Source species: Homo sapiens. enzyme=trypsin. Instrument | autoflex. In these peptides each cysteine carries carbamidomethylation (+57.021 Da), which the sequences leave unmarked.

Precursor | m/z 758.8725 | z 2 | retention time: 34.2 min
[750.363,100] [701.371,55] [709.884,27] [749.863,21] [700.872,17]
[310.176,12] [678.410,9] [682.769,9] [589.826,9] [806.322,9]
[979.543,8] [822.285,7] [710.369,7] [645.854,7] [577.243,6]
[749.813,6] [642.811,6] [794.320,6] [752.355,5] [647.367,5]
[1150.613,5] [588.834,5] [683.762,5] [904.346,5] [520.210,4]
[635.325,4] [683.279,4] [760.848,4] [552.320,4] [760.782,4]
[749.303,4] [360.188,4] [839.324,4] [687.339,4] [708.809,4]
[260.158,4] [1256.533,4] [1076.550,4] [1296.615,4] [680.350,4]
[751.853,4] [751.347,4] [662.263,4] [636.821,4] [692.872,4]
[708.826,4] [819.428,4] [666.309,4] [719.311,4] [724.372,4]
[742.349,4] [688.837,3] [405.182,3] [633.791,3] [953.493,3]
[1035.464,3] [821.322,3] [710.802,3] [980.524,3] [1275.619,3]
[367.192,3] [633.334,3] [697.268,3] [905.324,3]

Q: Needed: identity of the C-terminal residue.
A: Lysine [K].

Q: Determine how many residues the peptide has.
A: The peptide has 13 residues.

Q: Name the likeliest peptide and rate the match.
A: QNS(+79.97)KDSVVLVGYK
Confidence: highly likely, 95%
Lower-ranked matches: none close

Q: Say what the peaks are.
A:
750.36 precursor-NH3^2
709.88 precursor-H3PO4^2
749.86 precursor-H2O^2
310.18 y(2)
678.41 y(6)
979.54 y(9)
822.29 b(7)-NH3
645.85 y(12)-H3PO4^2
588.83 y(11)-H3PO4^2
839.32 b(7)
636.82 b(12)-H3PO4^2
953.49 b(9)-H3PO4
821.32 b(7)-H2O
367.19 y(3)

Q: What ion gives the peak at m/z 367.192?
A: The signal at m/z 367.192 corresponds to y(3), namely the last 3 residues (GYK), charge 1+.

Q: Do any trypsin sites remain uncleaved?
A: The sequence shows 1: after K4.